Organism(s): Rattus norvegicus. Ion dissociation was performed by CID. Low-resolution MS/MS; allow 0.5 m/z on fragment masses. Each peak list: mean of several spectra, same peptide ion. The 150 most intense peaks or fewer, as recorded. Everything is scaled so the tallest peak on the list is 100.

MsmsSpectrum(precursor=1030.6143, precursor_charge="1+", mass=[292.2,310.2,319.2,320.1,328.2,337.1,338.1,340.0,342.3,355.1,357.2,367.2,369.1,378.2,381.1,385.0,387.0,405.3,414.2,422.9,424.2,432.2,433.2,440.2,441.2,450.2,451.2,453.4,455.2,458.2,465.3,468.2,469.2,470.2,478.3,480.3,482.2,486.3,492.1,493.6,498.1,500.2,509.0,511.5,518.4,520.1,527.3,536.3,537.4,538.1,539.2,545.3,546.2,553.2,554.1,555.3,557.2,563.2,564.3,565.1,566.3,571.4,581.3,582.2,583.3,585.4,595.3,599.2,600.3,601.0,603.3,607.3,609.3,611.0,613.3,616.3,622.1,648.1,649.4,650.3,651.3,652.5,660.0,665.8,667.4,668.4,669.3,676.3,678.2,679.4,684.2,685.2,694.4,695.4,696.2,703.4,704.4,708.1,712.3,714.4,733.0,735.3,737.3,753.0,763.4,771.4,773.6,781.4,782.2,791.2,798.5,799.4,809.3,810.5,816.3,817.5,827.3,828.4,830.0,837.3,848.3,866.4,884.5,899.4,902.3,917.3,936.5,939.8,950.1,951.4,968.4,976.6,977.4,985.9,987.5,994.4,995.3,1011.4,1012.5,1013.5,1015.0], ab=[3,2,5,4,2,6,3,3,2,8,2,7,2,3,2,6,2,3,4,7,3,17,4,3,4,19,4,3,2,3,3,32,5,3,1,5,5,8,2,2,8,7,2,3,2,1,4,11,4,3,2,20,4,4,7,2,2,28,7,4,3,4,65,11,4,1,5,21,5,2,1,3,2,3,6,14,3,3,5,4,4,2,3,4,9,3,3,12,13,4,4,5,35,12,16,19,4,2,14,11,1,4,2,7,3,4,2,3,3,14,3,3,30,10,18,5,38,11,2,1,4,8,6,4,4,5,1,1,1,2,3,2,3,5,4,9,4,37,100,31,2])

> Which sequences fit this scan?
LTLSALLDGK
Match probability: 99%
Lower-ranked matches: none in contention

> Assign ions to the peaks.
432.2 (y4), 545.3 (y5), 616.3 (y6), 703.4 (y7), 816.3 (y8), 486.3 (b5), 599.2 (b6), 712.3 (b7), 827.3 (b8), 468.2 (b5-H2O), 581.3 (b6-H2O), 694.4 (b7-H2O), 809.3 (b8-H2O), 866.4 (b9-H2O), 1012.5 (parent-H2O), 433.2 (y4 13C), 469.2 (b5-H2O 13C), 546.2 (y5 13C), 582.2 (b6-H2O 13C), 600.3 (b6 13C), 695.4 (b7-H2O 13C), 704.4 (y7 13C), 828.4 (b8 13C)

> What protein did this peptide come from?
Non-selective voltage-gated ion channel VDAC1 (Vdac1, Q9Z2L0), residues 257 to 266.

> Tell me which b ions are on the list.
b5, b6, b7 and b8.